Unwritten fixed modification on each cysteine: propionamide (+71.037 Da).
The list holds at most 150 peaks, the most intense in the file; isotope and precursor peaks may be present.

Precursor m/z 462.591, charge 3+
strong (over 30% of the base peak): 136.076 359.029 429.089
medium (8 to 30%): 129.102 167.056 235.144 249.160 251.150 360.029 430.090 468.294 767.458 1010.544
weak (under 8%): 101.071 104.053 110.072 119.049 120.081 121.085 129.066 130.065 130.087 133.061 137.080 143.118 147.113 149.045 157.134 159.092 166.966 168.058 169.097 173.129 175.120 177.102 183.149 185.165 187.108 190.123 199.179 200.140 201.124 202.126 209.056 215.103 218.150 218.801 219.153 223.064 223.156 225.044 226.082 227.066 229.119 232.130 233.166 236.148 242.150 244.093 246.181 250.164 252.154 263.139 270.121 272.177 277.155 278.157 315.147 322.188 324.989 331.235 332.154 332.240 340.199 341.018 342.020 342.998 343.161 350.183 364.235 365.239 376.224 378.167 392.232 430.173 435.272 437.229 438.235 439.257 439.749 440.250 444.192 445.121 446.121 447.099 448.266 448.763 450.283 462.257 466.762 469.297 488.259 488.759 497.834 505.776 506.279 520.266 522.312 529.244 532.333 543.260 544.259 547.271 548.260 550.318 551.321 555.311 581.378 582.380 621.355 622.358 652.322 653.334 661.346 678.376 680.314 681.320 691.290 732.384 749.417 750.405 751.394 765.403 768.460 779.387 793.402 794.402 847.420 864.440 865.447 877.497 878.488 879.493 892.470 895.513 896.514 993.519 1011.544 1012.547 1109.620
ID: LYVDQWLHLAK (prob. 99%)
Matched intensity: 45%
Order not shown by the fragments: L1-Y2
Fragment ions: 147.113 y1+, 218.150 y2+, 331.235 y3+, 468.294 y4+, 581.378 y5+, 767.458 y6+, 895.513 y7+, 448.266 y7++, 1010.544 y8+, 505.776 y8++, 1109.620 y9+, 555.311 y9++, 277.155 b2+, 376.224 b3+, 129.102 y1-H2O+, 130.087 y1-NH3+, 200.140 y2-H2O+, 201.124 y2-NH3+, 450.283 y4-H2O+, 878.488 y7-NH3+, 439.749 y7-NH3++, 993.519 y8-NH3+, 249.160 a2+, 322.188 HLA internal, 343.161 VDQ internal, 364.235 LHL internal, 378.167 YVD internal, 430.173 DQW internal, 435.272 LHLA internal, 437.229 WLH internal, 529.244 VDQW internal, 543.260 DQWL internal, 550.318 WLHL internal, 101.071 imm(Q), 110.072 imm(H), 136.076 imm(Y), 159.092 imm(W), 137.080 imm(Y) M+1, 202.126 y2-NH3+ M+1, 219.153 y2+ M+1, 250.164 a2+ M+1, 278.157 b2+ M+1, 332.240 y3+ M+1, 365.239 LHL internal M+1, 438.235 WLH internal M+1, 440.250 y7-NH3++ M+1, 448.763 y7++ M+1, 469.297 y4+ M+1, 506.279 y8++ M+1, 544.259 DQWL internal M+1, 551.321 WLHL internal M+1, 582.380 y5+ M+1, 768.460 y6+ M+1, 879.493 y7-NH3+ M+1, 896.514 y7+ M+1, 1011.544 y8+ M+1, 1012.547 y8+ M+2

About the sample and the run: The protease used was trypsin. The mass spectrometer was Q Exactive.